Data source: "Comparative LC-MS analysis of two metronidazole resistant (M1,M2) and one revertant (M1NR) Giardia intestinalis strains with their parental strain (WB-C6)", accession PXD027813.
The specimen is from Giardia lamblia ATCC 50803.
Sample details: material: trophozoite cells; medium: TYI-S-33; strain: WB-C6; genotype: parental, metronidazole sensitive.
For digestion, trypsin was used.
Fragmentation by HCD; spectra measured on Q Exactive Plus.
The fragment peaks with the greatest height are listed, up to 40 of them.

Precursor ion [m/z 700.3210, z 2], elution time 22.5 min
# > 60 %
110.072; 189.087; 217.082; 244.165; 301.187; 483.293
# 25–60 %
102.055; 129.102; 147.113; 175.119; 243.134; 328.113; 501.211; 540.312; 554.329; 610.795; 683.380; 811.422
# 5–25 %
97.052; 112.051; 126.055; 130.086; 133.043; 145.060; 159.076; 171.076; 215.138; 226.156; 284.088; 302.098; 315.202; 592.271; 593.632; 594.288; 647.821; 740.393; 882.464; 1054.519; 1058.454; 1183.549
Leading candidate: SEED[+57.0215]AQEAPAAPK
Match confidence: probable
Formula: C57H90N16O25
Calculated monoisotopic mass: 1398.6263 Da
Cleavages seen: 10 of 12
From protein: Elongation factor 1-gamma (GL50803_0012102, A8BFR0)
Position in protein: 223-235
Taxon: Giardia intestinalis
Measured neutral mass: 1398.627 Da
Stretches of unproven order: S1-E2, P9-A10
Fragment assignments: 147.11 y1 +K, 244.17 y2 +P, 315.20 y3 +A, 483.29 y5 +PA, 554.33 y6 +A, 683.38 y7 +E, 811.42 y8 +Q, 882.46 y9 +A, 1054.52 y10 +D[+57.0215], 1183.55 y11 +E, 592.27 y11++, 217.08 b2 +SE, 129.10 y1-H2O, 130.09 y1-NH3, 226.16 y2-H2O, 328.11 b3-H2O, 189.09 a2, 284.09 int(ED[+57.0215]-H2O), 302.10 int(ED[+57.0215]), 102.06 imm(E)